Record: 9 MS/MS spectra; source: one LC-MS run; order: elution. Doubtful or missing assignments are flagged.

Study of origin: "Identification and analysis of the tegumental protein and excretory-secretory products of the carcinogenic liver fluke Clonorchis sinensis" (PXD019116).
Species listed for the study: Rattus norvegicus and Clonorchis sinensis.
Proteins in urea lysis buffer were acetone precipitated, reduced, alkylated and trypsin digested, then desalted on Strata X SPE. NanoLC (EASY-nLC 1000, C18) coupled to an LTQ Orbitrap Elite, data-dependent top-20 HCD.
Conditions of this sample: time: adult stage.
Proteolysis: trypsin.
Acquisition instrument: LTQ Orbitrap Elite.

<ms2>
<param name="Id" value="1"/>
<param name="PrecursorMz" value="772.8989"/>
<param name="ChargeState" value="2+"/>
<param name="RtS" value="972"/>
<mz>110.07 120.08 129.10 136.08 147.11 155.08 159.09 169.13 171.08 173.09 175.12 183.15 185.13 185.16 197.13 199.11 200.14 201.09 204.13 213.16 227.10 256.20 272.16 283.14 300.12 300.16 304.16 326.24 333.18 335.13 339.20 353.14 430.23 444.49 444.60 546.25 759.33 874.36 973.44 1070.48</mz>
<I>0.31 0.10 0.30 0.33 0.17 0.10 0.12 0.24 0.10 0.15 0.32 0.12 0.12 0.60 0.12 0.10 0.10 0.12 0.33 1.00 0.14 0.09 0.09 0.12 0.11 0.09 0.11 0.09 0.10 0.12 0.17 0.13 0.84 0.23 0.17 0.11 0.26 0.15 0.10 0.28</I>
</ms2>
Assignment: EASTEVNIASIPEGK
Estimated probability: 0.75
Identified fragments:
  129.10 y1-H2O
  147.11 y1
  173.09 a2
  201.09 b2
  204.13 y2
  333.18 y3
  430.23 y4

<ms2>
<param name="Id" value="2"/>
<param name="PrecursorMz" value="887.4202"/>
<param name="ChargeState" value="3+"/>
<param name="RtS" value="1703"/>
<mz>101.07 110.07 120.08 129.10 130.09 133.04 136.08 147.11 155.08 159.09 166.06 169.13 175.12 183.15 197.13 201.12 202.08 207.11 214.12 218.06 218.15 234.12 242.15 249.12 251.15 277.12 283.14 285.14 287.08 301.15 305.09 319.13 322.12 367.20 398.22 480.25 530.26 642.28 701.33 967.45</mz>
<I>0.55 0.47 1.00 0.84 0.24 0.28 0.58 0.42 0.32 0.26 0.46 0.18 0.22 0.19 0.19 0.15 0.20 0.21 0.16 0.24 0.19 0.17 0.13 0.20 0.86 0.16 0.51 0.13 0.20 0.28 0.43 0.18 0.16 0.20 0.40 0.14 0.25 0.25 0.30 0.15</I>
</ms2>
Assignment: ATQMPGEKDDPVEFEVSVGNYGYK
Estimated probability: 0.60
Identified fragments:
  101.07 Q immonium
  120.08 F immonium
  129.10 y1-H2O
  130.09 y1-NH3
  136.08 Y immonium
  147.11 y1
  155.08 b2-H2O
  283.14 b3-H2O
  301.15 b3
  367.20 y3
  530.26 y4
  701.33 y6

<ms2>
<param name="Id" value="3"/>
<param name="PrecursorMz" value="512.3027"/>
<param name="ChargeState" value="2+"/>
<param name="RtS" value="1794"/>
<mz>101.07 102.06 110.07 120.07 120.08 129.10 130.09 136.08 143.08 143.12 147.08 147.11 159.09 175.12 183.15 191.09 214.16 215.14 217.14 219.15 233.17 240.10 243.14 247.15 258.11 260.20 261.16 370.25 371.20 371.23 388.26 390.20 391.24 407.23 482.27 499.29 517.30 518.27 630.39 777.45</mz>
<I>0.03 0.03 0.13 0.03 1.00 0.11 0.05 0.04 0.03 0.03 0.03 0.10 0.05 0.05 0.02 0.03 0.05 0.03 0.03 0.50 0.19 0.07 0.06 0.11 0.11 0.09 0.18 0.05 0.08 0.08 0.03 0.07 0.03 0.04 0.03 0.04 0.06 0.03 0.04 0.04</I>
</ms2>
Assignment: FVFLEQLK
Estimated probability: 0.99
Modified residues: none; Calculated mass: 1022.5801 Da; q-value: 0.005; Protein: Solute carrier family 25 (Mitochondrial dicarboxylate transporter) member 10 (CLF_104488, G7YNU8); Location: 272-279; Species: Clonorchis sinensis; Stretches of unproven order: F1-V2
Identified fragments:
  101.07 Q immonium
  102.06 E immonium
  120.08 F immonium
  129.10 y1-H2O
  130.09 y1-NH3
  147.11 y1
  215.14 internal LE-CO
  219.15 a2
  233.17 internal FL-CO
  240.10 internal EQ-H2O
  243.14 internal LE
  247.15 b2
  258.11 internal EQ
  260.20 y2
  261.16 internal FL
  370.25 y3-H2O
  371.20 internal LEQ
  371.23 y3-NH3
  388.26 y3
  390.20 internal FLE
  499.29 y4-H2O
  517.30 y4
  518.27 internal FLEQ
  630.39 y5
  777.45 y6

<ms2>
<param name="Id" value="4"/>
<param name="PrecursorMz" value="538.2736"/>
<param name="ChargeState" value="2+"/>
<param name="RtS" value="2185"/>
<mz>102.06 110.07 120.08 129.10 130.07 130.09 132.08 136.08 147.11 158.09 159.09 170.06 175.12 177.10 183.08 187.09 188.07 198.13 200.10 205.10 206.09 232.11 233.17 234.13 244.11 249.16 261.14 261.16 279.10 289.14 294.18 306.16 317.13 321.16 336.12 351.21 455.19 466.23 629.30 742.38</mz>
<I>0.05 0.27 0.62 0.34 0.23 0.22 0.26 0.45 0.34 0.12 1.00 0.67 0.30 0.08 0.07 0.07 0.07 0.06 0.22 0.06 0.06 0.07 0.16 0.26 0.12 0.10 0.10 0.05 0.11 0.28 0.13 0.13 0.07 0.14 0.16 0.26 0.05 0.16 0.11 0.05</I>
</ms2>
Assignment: WFIYDGFK
Estimated probability: 0.99
Modified residues: none; Calculated mass: 1074.5175 Da; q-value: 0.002; Stretches of unproven order: W1-F2
Identified fragments:
  120.08 F immonium
  129.10 y1-H2O
  130.09 y1-NH3
  136.08 Y immonium
  147.11 y1
  159.09 W immonium
  177.10 internal GF-CO
  205.10 internal GF
  233.17 internal FI-CO
  261.16 internal FI
  279.10 internal YD
  294.18 y2
  306.16 a2
  336.12 internal YDG
  351.21 y3
  466.23 y4
  629.30 y5
  742.38 y6

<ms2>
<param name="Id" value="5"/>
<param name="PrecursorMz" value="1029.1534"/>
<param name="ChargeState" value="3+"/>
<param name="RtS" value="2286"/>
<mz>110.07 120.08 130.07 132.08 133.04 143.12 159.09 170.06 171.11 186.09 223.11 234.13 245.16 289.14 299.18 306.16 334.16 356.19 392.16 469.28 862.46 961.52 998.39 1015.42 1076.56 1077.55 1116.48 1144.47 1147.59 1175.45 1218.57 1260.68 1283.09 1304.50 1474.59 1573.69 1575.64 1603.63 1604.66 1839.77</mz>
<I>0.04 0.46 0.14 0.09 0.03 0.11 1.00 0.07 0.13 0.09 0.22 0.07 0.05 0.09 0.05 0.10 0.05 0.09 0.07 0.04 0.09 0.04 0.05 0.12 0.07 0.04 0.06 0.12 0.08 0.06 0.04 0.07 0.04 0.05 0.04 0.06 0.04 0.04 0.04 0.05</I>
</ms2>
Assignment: AVGQLQQHVDAIC(+57.02)PPSMRDESDEIWFG
Estimated probability: 0.90
Modified residues: carbamidomethylation on C13; Calculated mass: 3084.4070 Da; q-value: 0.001; Protein: Dye-decolorizing peroxidase YfeX (CSKR_106515, A0A419PJB7); Location: 218-244; Species: Clonorchis sinensis; Stretches of unproven order: A1-V2, G3-Q4, Q6-H8, C13-W25, F26-G27
Identified fragments:
  110.07 H immonium
  120.08 F immonium
  133.04 C(cam) immonium
  143.12 a2
  159.09 W immonium
  171.11 b2
  186.09 internal GQ
  223.11 y2
  299.18 internal GQL
  306.16 internal WF-CO
  334.16 internal WF
  356.19 b4
  469.28 b5
  862.46 b8
  961.52 b9
  1076.56 b10
  1147.59 b11
  1260.68 b12

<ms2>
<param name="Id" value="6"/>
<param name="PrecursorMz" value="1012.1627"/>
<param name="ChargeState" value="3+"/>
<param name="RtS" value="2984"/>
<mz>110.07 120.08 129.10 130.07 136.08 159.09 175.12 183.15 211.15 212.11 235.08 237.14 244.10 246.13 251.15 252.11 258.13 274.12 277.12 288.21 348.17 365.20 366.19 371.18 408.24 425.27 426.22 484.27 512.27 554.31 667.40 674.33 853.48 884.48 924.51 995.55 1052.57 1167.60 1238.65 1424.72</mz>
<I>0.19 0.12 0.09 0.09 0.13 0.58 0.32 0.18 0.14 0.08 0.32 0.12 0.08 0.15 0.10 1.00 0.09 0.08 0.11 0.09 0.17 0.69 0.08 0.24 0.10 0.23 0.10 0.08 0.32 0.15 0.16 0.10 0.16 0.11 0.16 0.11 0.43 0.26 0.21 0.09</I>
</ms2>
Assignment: NHLFPLC(+57.02)IGGGNDQSWAN(+0.98)GAAWIEHLR
Estimated probability: 0.99
Modified residues: carbamidomethylation on C7 and deamidation on N18; Calculated mass: 3033.4304 Da; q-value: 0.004; Protein: Formiminoglutamase (CLF_106198, G7YES7); Location: 111-137; Species: Clonorchis sinensis; Stretches of unproven order: N1-H2, P5-S15
Identified fragments:
  110.07 H immonium
  120.08 F immonium
  159.09 W immonium
  175.12 y1
  183.15 internal PL-CO
  211.15 internal PL
  235.08 b2-NH3
  244.10 internal DQ
  246.13 internal LC(+57.02)-CO
  251.15 internal HL
  252.11 b2
  258.13 internal WA
  274.12 internal LC(+57.02)
  288.21 y2
  348.17 b3-NH3
  365.20 b3
  371.18 internal PLC(+57.02)
  408.24 y3-NH3
  425.27 y3
  484.27 a4
  512.27 b4
  554.31 y4
  667.40 y5
  853.48 y6
  924.51 y7
  995.55 y8
  1052.57 y9
  1167.60 y10
  1238.65 y11
  1424.72 y12

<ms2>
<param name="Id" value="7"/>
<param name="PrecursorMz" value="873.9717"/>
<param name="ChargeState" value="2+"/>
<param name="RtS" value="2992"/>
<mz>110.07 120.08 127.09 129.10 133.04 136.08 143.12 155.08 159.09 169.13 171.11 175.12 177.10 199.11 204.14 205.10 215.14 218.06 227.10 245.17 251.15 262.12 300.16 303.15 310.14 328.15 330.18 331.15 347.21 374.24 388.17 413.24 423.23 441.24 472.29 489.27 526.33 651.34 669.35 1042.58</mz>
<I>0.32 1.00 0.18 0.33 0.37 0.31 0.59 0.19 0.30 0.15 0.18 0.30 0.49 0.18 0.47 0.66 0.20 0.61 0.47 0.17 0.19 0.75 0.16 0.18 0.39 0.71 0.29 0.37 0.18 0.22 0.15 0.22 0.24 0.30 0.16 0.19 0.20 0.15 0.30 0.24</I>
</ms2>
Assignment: GFGIC(+57.02)GIPETLLDAVGK
Estimated probability: 0.80
Identified fragments:
  120.08 F immonium
  129.10 y1-H2O
  133.04 C(cam) immonium
  177.10 a2
  204.14 y2
  205.10 b2
  262.12 b3
  300.16 internal LDA
  310.14 internal PET-H2O
  328.15 internal PET
  331.15 internal GIC(+57.02)
  374.24 y4
  388.17 internal GIC(+57.02)G
  413.24 internal LLDA
  441.24 internal IPET
  489.27 y5
  669.35 internal PETLLD
  1042.58 y10

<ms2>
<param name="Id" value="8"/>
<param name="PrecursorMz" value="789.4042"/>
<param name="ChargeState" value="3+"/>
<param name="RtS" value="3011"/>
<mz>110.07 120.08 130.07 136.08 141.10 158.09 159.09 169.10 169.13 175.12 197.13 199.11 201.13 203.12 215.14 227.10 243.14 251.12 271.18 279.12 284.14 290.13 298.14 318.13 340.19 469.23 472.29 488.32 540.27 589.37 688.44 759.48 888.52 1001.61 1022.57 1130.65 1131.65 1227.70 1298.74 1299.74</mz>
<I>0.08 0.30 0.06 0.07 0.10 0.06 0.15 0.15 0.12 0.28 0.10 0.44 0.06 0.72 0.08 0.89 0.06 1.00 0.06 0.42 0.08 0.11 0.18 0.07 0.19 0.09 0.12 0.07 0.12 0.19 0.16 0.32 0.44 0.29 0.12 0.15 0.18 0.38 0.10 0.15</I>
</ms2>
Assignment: MWVDLFPVSDGPPGPAIDISPR
Estimated probability: 0.50
Identified fragments:
  120.08 F immonium
  158.09 y1-NH3
  159.09 W immonium
  175.12 y1
  290.13 a2
  318.13 b2
  472.29 y4
  1022.57 y10

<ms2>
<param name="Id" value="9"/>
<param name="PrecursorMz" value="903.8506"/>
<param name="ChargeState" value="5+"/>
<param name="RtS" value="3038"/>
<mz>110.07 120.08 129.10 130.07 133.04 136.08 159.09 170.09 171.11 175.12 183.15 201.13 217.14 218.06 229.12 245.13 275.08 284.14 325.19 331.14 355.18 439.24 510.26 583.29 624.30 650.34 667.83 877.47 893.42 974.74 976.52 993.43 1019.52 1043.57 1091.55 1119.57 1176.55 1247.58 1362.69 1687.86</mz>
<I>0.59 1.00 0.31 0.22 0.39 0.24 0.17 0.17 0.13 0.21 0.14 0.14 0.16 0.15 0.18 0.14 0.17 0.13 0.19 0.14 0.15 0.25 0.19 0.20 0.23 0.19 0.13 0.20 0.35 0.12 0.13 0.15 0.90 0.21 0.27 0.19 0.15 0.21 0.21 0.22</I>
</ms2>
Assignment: VRHQELNVDNEC(+57.02)NFFAC(+57.02)GISSVIHPLN(+0.98)PFVPTTHFNFR via the M+1 peak
Estimated probability: 0.45
Next best: VRHQELNVDNEC(+57.02)NFFAC(+57.02)GISSVIHPLNPFVPTTHFNFR via the M+2 peak, 0.35; VRHQELNVDNEC(+57.02)N(+0.98)FFAC(+57.02)GISSVIHPLNPFVPTTHFNFR via the M+1 peak, 0.10
Identified fragments (best match):
  110.07 H immonium
  120.08 F immonium
  133.04 C(cam) immonium
  171.11 internal GI
  175.12 y1
  201.13 internal IS
  217.14 internal PF-CO
  218.06 internal C(+57.02)G
  245.13 internal PF
  275.08 internal C(+57.02)N
  331.14 internal C(+57.02)GI
  439.24 b7++
  510.26 y8++
  583.29 y4
  650.34 b5
  667.83 b11++
  877.47 b7
  976.52 b8
  1019.52 y8
  1091.55 b9
  1362.69 y11
  1687.86 y14